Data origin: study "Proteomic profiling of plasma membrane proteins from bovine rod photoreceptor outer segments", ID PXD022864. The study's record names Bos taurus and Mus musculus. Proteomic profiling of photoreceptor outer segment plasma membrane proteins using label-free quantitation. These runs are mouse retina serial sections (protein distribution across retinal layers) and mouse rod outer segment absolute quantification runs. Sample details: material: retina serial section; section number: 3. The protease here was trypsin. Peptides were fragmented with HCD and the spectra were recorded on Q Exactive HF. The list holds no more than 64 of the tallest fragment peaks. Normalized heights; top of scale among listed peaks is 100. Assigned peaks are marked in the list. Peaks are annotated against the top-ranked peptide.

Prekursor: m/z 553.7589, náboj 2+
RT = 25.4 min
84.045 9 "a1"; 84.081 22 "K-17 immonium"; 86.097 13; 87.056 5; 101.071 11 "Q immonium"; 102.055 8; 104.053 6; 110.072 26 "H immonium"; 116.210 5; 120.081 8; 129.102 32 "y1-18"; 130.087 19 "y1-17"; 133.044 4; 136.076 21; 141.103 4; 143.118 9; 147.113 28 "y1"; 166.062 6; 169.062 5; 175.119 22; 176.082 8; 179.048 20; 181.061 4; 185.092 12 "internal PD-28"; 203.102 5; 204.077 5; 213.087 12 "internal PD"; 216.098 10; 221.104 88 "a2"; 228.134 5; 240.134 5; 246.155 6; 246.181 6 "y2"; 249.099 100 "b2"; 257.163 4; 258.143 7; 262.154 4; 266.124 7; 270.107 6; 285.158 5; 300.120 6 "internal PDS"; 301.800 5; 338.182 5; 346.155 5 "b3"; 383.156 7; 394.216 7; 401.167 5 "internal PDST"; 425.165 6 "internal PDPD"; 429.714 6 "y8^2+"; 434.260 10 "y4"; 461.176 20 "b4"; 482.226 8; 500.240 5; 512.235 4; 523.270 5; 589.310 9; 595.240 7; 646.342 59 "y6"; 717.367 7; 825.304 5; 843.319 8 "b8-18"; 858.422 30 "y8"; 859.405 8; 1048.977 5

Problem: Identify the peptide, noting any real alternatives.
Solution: [Gln->pyro-Glu]-QHPDPDSTVK (prob. 99%)

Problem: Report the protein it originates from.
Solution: Lipopolysaccharide-responsive and beige-like anchor protein (Lrba, Q9ESE1, Mus musculus), residues 803 to 812.

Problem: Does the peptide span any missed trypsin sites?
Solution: No.

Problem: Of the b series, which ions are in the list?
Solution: b2, b3 and b4.